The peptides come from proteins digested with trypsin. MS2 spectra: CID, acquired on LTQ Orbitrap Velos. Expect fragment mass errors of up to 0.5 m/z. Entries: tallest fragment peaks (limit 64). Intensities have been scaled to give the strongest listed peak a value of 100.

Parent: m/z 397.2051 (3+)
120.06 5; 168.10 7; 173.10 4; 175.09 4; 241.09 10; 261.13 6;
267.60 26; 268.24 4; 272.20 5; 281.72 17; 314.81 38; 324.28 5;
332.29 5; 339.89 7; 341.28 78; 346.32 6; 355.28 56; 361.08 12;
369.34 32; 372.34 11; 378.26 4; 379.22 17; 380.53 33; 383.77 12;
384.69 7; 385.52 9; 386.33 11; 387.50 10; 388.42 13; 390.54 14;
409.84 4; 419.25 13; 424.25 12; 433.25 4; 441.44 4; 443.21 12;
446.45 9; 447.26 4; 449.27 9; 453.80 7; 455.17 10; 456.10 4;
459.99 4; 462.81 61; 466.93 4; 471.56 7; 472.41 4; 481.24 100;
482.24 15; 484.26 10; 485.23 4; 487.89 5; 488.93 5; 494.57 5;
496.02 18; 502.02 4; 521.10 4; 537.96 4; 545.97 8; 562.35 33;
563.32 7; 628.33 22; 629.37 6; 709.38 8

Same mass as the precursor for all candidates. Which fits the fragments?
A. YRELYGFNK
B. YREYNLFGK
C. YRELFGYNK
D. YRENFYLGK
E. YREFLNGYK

Answer: C

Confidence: 99%
Explained peaks: 481.24 (y4) | 355.28 (b5 2+) | 314.81 (y5 2+) | 562.35 (b4) | 628.33 (y5) | 281.72 (b4 2+) | 482.24 (y4 13C) | 383.77 (b6 2+) | 424.25 (y3) | 241.09 (y4 2+) | 449.27 (b3) | 709.38 (b5) | 563.32 (b4 13C) | 261.13 (y2) | 629.37 (y5 13C) | 120.06 (immonium F)